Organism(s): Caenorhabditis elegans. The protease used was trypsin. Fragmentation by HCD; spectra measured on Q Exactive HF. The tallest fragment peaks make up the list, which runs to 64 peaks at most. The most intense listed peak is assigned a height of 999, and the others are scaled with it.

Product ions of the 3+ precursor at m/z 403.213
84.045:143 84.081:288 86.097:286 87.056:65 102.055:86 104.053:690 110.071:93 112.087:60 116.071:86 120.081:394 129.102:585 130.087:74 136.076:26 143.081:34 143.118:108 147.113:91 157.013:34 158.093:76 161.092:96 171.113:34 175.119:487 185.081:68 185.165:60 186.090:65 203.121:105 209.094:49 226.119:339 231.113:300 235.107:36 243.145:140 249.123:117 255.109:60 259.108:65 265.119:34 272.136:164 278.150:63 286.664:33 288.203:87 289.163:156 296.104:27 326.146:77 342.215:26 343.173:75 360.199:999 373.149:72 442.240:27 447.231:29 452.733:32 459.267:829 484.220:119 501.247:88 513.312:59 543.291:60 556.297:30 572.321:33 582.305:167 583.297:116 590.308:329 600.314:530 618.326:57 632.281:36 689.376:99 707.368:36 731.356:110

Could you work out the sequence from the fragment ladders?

The precursor at m/z 403.213 with charge 3+ has a neutral mass of 1206.617 Da.

Take water plus a proton (19.018) as the start and read the y series from the C-terminus:
y1 175.119: +156.101 = R
y2 289.163: +114.044 = N
y3 360.199: +71.036 = A
y4 459.267: +99.068 = V
y5 590.308: +131.041 = M
y6 689.376: +99.068 = V
From the last y ion to the whole peptide (MH+): 518.25 = an open gap

Partial sequence: <518.25>VMVANR.

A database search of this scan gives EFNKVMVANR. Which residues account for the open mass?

- EFNK: calculated 518.249, observed 518.25
Its calculated mass is 1206.618 Da, and the precursor gives 1206.617.

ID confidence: 0.99
Peaks accounted for:
- imm E-H2O, 84.045
- imm K-NH3, 84.081
- imm N, 87.056
- a(1), 102.055
- imm M, 104.053
- imm R-NH3, 112.087
- imm F, 120.081
- int(VA-CO), 143.118
- y(1)-NH3, 158.093
- int(VA), 171.113
- y(1), 175.119
- int(NK), 243.145
- a(2), 249.123
- b(2)-H2O, 259.108
- y(2)-NH3, 272.136
- y(2), 289.163
- int(NKV), 342.215
- y(3)-NH3, 343.173
- y(3), 360.199
- b(3)-H2O, 373.149
- y(4)-NH3, 442.240
- y(4), 459.267
- b(4)-H2O, 501.247
- y(5), 590.308
- b(5)-H2O, 600.314
- b(5), 618.326
- y(6), 689.376
- b(6)-H2O, 731.356